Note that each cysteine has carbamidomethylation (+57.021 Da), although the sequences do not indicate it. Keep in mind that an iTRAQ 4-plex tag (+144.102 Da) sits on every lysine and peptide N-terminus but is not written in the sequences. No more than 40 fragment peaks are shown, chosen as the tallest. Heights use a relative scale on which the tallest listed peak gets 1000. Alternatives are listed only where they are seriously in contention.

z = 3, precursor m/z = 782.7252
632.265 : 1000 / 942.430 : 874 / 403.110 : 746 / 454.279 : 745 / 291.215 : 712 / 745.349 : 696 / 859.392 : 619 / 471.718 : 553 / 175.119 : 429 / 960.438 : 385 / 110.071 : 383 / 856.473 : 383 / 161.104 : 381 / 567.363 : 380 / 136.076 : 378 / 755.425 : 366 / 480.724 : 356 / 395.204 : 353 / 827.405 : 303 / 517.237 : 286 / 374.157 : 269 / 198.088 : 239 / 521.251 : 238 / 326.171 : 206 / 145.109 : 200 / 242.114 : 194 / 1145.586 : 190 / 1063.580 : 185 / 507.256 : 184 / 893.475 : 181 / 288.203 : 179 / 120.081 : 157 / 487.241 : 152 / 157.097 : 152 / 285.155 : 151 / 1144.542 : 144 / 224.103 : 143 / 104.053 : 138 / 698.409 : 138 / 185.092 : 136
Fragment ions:
291.215	y1
454.279	y2
567.363	y3
698.409	y4
755.425	y5
856.473	y6
1145.586	y9
517.237	b4
632.265	b5
745.349	b6
859.392	b7
960.438	b8
942.430	b8-H2O
104.053	immonium M
136.076	immonium Y
145.109	whole tag
Possible peptides: {"GAEDDLNTVAAGTMTGMLYK": "secure, 99%"}
Share of listed intensity explained: 54%
Protein: Mitochondrial import inner membrane translocase subunit Tim23 (Timm23, Q9WTQ8)
Position in protein: 150-169
Protein's organism: Mus musculus
Neutral mass: 2345.154 Da
Stretches of unproven order: G1-D4, V9-A11, G12-M14

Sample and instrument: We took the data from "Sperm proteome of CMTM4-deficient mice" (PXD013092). Organism: Mus musculus. The sample: material: sperm; itraq mix: Cmtm4 knockout and wild type. The digest was prepared with trypsin. Source instrument: Q Exactive.